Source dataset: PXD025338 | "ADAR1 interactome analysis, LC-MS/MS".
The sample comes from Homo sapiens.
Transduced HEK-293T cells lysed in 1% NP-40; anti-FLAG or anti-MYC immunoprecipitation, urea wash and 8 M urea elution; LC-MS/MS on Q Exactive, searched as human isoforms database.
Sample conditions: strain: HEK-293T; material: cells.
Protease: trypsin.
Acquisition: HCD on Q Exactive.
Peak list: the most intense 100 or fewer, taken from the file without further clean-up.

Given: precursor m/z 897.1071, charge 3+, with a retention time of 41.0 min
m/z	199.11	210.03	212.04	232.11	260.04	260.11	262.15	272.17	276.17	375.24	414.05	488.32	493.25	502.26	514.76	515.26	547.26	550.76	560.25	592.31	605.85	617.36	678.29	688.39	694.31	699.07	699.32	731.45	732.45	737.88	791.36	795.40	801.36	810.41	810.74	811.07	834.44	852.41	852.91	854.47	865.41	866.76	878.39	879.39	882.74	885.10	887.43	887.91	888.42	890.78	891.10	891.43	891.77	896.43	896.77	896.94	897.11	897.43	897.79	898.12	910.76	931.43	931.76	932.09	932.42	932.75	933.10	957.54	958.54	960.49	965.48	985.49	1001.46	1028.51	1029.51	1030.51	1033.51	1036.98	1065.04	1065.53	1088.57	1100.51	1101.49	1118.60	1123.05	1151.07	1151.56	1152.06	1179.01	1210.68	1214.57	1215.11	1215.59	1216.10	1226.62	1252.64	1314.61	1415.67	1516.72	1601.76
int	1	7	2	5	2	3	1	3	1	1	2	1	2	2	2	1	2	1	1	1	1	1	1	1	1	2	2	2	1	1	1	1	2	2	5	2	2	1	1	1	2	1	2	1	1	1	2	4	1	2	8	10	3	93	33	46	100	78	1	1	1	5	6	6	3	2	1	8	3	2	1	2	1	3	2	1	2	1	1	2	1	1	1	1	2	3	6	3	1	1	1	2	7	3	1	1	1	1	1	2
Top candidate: C(+57.02)VKGDSLSLKGETVN(+0.98)DC(+57.02)HAEIISR 99%
Formula: C110H185N33O41S2; Calculated mass: 2688.2847 Da; Backbone bonds with an ion: 17 of 23; Observed mass: 2688.299 Da; Residues whose order the peaks leave open: C1-V2, S6-L7, S8-L9, G11-E12, C17-H18, S23-R24
Annotation: prec³⁺ 897.11 | prec³⁺ 13C 897.43 | prec-H2O³⁺ 13C 891.43 | prec-H2O³⁺ 891.10 | y22²⁺ 1215.59 | y21²⁺ 1151.56 | y22³⁺ 810.74 | a2 232.11 | y21²⁺ 13C 1152.06 | prec-H2O³⁺ 13C2 891.77 | b2 260.11 | y22²⁺ 13C 1216.10 | y22³⁺ 13C 811.07 | y14²⁺ 801.36 | y19²⁺ 1065.53 | y8²⁺ 493.25 | y12-H2O²⁺ 699.32 | y15²⁺ 865.41 | b9 960.49 | y8 985.49 | y20²⁺ 1123.05 | y9 1100.51 | y17²⁺ 965.48 | b5 560.25 | b18²⁺ 1001.46 | y4 488.32 | b22²⁺ 1214.57 | y6 688.39 | y5 617.36 | b14²⁺ 737.88 | y9²⁺ 550.76 | b10 1088.57 | b20²⁺ 1101.49 | b19²⁺ 1036.98 | y2 262.15 | y11 1314.61 | y12 1415.67 | b15²⁺ 795.40 | y3 375.24